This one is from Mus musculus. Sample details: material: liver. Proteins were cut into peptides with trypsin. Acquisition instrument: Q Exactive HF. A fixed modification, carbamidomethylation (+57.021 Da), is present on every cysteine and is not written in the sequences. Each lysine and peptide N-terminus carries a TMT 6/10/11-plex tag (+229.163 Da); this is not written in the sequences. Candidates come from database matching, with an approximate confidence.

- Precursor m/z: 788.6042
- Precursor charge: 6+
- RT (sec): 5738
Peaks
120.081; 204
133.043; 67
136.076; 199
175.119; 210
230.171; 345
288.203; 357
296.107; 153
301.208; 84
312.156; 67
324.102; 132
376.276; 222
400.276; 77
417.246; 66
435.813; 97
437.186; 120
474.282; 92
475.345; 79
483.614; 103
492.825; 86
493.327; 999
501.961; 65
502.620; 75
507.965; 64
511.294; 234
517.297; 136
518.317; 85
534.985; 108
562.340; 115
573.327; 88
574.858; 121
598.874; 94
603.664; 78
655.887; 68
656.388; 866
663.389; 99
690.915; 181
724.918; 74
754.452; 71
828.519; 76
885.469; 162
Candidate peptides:
1. AVLKDPNDHTVCYLLFANQSEKDILLRPELEELR: probable
Elemental formula: C203[13C]12H348N51[15N]3O62S | Calculated monoisotopic mass: 4725.5772 Da | Mass error: +0.9 ppm | Bond coverage: 14 of 33 | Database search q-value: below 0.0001 | Organism: Mus musculus
Annotated peaks: 175.12 [y1]; 288.20 [y2]; 417.25 [y3]; 885.47 [y7]; 690.92 [y11^2]; 301.21 [b1]; 400.28 [b2]; 435.81 [b4^2]; 493.33 [b5^2]; 598.87 [b7^2]; 656.39 [b8^2]; 724.92 [b9^2]; 483.61 [b9^3]; 517.30 [b10^3]; 603.66 [b12^3]; 296.11 [internal CY-CO]; 324.10 [internal CY]; 437.19 [internal CYL]; 120.08 [immonium F]; 133.04 [immonium C(cam)]; 136.08 [immonium Y]; 230.17 [whole tag]